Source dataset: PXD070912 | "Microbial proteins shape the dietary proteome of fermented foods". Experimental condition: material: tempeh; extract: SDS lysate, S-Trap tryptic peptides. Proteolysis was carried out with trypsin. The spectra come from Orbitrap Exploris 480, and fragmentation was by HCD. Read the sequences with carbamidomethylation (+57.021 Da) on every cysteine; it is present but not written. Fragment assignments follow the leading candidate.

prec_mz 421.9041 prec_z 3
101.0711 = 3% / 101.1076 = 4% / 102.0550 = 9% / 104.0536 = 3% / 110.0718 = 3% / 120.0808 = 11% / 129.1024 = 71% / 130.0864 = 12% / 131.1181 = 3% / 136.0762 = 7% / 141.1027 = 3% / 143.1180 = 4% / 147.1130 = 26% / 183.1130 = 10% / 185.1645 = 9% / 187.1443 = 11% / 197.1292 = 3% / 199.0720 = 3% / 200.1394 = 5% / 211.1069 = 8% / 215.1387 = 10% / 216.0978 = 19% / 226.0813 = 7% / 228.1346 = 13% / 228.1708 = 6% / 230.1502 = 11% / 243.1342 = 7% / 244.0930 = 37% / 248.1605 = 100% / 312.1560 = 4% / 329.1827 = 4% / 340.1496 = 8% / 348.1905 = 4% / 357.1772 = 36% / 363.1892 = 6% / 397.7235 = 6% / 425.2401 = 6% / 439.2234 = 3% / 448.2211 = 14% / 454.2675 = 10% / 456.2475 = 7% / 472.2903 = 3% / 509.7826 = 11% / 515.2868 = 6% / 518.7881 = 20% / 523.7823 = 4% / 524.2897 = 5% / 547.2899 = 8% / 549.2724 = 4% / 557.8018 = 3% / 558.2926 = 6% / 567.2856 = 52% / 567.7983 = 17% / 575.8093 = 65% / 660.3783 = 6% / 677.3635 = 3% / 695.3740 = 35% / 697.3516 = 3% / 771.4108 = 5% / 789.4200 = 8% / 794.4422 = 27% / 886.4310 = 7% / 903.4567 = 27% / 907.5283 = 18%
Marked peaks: 147.1130 (y1) | 248.1605 (y2) | 363.1892 (y3) | 695.3740 (y6) | 348.1905 (y6^2) | 794.4422 (y7) | 397.7235 (y7^2) | 907.5283 (y8) | 454.2675 (y8^2) | 518.7881 (y9^2) | 575.8093 (y10^2) | 228.1346 (b2) | 357.1772 (b3) | 129.1024 (y1-H2O) | 130.0864 (y1-NH3) | 230.1502 (y2-H2O) | 549.2724 (y5-H2O) | 677.3635 (y6-H2O) | 509.7826 (y9-H2O^2) | 211.1069 (b2-NH3) | 340.1496 (b3-NH3) | 200.1394 (a2) | 329.1827 (a3) | 215.1387 (internal EL-CO) | 216.0978 (internal NE-CO) | 226.0813 (internal NE-H2O) | 228.1708 (internal VK) | 243.1342 (internal EL) | 244.0930 (internal NE) | 448.2211 (internal KGFD) | 456.2475 (internal NELV) | 101.1076 (immonium K) | 102.0550 (immonium E) | 120.0808 (immonium F)
Best hit: INELVKGFDTK, 99%
Monoisotopic mass: 1262.6871 Da | Error: +2.7 ppm | Share of listed intensity explained: 73% | Neutral mass: 1262.690 Da